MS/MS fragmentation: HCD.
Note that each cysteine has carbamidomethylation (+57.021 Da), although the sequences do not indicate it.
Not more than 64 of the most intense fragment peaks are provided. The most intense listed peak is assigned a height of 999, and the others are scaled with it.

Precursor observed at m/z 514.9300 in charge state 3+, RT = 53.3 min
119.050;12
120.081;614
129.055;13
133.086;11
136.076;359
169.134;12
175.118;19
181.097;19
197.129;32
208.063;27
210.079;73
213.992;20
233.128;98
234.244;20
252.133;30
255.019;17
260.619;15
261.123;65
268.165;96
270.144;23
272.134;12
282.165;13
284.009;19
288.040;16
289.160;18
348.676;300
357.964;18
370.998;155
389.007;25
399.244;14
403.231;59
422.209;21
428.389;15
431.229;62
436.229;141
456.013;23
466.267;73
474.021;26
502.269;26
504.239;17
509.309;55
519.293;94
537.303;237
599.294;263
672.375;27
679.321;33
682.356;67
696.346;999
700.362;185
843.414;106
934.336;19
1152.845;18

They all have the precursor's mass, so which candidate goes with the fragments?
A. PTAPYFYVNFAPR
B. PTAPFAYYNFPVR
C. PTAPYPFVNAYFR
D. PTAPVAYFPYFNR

Answer D: PTAPVAYFPYFNR.

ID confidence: confident
What each peak is: 175.118 [y1 +R], 289.160 [y2 +N], 436.229 [y3 +F], 599.294 [y4 +Y], 696.346 [y5 +P], 348.676 [y5++], 843.414 [y6 +F], 422.209 [y6++], 270.144 [b3 +PTA], 466.267 [b5 +PV], 537.303 [b6 +A], 700.362 [b7 +Y], 272.134 [y2-NH3], 679.321 [y5-NH3], 181.097 [b2-H2O], 252.133 [b3-H2O], 519.293 [b6-H2O], 682.356 [b7-H2O], 509.309 [a6], 169.134 [internal PV-CO], 197.129 [internal PV], 233.128 [internal PY-CO], 261.123 [internal PY], 268.165 [internal APV], 431.229 [internal PVAY], 120.081 [immonium F], 136.076 [immonium Y]